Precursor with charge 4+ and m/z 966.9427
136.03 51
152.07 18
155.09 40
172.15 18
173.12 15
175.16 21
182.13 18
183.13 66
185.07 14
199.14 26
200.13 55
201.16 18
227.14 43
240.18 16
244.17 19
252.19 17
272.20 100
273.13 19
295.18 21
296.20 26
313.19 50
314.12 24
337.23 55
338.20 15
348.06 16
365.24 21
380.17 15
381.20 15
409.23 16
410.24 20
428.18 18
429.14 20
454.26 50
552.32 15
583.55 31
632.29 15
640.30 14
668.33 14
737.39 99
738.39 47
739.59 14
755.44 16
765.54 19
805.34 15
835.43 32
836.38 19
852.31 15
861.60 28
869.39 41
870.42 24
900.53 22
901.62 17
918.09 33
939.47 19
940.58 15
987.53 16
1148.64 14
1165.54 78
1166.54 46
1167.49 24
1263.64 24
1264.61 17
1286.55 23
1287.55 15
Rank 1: unassigned

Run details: This one is from Mus musculus. Instrument for these spectra: Orbitrap Fusion Lumos. Low-resolution MS/MS; allow 0.5 m/z on fragment masses.